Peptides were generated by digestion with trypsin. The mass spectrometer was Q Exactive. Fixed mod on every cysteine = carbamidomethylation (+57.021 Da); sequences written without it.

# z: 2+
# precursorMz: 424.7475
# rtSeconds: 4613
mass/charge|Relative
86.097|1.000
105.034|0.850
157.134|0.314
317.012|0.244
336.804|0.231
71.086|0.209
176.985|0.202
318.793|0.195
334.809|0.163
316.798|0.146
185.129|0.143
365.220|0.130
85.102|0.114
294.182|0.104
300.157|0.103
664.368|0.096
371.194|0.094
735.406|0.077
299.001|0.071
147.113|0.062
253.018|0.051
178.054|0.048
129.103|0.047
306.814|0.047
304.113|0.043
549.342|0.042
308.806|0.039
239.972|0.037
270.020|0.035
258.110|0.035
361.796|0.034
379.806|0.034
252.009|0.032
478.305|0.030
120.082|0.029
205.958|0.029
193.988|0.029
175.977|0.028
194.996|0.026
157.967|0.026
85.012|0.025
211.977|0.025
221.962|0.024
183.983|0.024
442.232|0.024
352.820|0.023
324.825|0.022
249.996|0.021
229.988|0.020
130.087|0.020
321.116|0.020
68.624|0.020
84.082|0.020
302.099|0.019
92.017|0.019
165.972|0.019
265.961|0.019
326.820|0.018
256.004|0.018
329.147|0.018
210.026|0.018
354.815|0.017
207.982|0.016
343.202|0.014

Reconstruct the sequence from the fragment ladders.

The neutral mass calculated from the precursor m/z 424.7475 and charge 2+ is 847.480 Da.

Reading the y ions from the C-terminus, with water plus a proton (19.018) as the start:
y1 147.113: +128.095 = K
y2 294.182: +147.069 = F
y3 365.220: +71.038 = A
y4 478.305: +113.085 = L/I
y5 549.342: +71.037 = A
y6 664.368: +115.026 = D
y7 735.406: +71.038 = A
Remaining mass between the last y ion and MH+: 113.08 = L/I

b series, N-terminal end first, starting from the mass of a proton (1.007):
b2 185.129: +184.122 = a mass that would fit A + L/I
b3 300.157: +115.028 = D
b4 371.194: +71.037 = A

The peptide that matches is LADAIAFK, with a calculated mass of 847.480 Da. The steps do not tell L from I, so the letters chosen there are not shown by the ladders.

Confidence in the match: confident
Matched peaks:
imm(L/I) 86.097
a2 157.134
b2 185.129
y3 365.220
y2 294.182
b3 300.157
y6 664.368
b4 371.194
y7 735.406
y1 147.113
y1-H2O 129.103
y5 549.342
internal ADA 258.110
y4 478.305
imm(F) 120.082
y1-NH3 130.087
imm(K-NH3) 84.082
a4 343.202